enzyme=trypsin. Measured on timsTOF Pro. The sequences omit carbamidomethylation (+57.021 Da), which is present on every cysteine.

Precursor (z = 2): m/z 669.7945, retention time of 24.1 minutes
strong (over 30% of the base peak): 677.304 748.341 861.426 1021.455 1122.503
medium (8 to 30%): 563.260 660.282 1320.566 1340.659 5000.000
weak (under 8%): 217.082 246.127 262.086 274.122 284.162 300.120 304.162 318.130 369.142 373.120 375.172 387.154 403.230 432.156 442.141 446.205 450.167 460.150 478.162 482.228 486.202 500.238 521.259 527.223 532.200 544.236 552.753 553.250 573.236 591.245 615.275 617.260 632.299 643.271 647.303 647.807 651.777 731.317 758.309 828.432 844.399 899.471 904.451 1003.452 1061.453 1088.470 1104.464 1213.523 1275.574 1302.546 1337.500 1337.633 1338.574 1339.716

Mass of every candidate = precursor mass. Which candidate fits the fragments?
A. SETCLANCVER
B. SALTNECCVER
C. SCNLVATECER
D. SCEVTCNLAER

Candidate A, SETCLANCVER.

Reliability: confident, 99%
What each peak is: 217.082 is b2, 246.127 is internal CL-CO, 262.086 is internal TC, 274.122 is internal CL, 300.120 is b3-H2O, 304.162 is y2, 318.130 is b3, 375.172 is internal TCL, 403.230 is y3, 446.205 is internal TCLA, 450.167 is a4, 460.150 is b4-H2O, 478.162 is b4, 552.753 is y9-H2O++, 563.260 is y4, 573.236 is b5-H2O, 591.245 is b5, 660.282 is y5-NH3, 677.304 is y5, 731.317 is y6-NH3, 748.341 is y6, 758.309 is b7-H2O, 844.399 is y7-NH3, 861.426 is y7, 1003.452 is y8-H2O, 1021.455 is y8, 1122.503 is y9, 1338.574 is parent